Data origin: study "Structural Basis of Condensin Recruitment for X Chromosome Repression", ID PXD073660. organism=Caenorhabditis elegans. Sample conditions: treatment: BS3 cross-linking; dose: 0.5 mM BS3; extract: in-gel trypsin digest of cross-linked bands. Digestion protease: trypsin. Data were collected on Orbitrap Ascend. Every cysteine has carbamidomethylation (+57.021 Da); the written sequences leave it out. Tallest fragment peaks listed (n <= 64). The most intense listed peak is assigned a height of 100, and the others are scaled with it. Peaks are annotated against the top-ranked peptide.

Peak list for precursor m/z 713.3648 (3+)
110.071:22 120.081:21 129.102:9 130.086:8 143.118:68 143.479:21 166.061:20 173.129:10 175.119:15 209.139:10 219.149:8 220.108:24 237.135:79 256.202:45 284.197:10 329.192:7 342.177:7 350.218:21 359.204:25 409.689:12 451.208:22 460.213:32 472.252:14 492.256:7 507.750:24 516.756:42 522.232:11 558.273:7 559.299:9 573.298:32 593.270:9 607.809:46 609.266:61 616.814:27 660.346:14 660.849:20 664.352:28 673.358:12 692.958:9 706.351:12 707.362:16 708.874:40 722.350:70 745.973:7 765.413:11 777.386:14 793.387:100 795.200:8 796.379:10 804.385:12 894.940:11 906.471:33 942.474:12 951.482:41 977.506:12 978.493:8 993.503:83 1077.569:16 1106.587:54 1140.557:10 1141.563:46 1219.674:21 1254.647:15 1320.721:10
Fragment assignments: {"793.39": "y7", "993.50": "y9", "237.14": "b2", "722.35": "y6", "609.27": "y5", "1106.59": "y10", "607.81": "b11-H2O++", "516.76": "b9++", "951.48": "y17++", "708.87": "b13++", "906.47": "y8", "460.21": "b8++", "573.30": "b10++", "664.35": "b12-H2O++", "616.81": "b11++", "359.20": "y3", "507.75": "b9-H2O++", "451.21": "b8-H2O++", "110.07": "Imm-H", "350.22": "b3", "1219.67": "y11", "707.36": "precursor-H2O+++", "175.12": "y1", "942.47": "y17-H2O++", "409.69": "b7++", "673.36": "b12++", "522.23": "y4", "894.94": "y16++", "765.41": "b14++", "209.14": "a2", "1320.72": "y12", "342.18": "y3-NH3"}
Proposed peptide: VHINGCHTLLSLALSM[Dioxidation]PSR
Confidence in the match: 90%
Monoisotopic mass: 2137.0772 Da; Error: -2.2 ppm; Backbone bonds with an ion: 13 of 18; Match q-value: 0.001; Source protein: Condensin complex subunit dpy-26 (dpy-26, G5EGE9); Protein positions: 1124-1142; Organism: Caenorhabditis elegans; Precursor neutral mass: 2137.073 Da; Stretches of unproven order: V1-H2, N4-H7, P17-S18